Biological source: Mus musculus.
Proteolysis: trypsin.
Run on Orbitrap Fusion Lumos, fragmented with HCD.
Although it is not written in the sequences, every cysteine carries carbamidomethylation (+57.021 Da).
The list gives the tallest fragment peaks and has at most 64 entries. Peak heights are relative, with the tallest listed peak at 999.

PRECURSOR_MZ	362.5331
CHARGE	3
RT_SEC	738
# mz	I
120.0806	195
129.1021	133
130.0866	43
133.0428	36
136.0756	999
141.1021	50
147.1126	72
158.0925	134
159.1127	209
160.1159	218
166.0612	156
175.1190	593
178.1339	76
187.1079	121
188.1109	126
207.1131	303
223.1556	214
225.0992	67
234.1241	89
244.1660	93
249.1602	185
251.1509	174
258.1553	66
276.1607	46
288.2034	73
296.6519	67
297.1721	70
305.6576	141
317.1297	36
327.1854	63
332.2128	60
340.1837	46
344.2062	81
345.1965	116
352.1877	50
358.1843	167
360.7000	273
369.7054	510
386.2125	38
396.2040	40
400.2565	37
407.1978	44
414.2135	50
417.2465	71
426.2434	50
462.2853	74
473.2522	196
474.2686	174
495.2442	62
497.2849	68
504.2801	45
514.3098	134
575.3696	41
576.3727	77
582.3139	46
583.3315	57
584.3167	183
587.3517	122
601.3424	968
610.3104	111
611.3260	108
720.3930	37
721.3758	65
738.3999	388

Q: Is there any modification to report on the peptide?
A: No modifications to list.

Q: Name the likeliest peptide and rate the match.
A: AYIHSNRPK, near certain

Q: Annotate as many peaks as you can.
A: 129.1021 is y(1)-H2O, 130.0866 is y(1)-NH3, 136.0756 is Imm-Y, 147.1126 is y(1), 207.1131 is a(2), 223.1556 is internal IH-CO, 225.0992 is internal HS, 234.1241 is b(4)-H2O^2+, 244.1660 is y(2), 251.1509 is internal IH, 358.1843 is internal SNR, 360.7000 is y(6)-H2O^2+, 369.7054 is y(6)^2+, 414.2135 is internal YIH, 426.2434 is y(7)^2+, 495.2442 is internal HSNR, 497.2849 is y(4)-NH3, 514.3098 is y(4), 583.3315 is y(5)-H2O, 584.3167 is y(5)-NH3, 601.3424 is y(5), 720.3930 is y(6)-H2O, 721.3758 is y(6)-NH3, 738.3999 is y(6)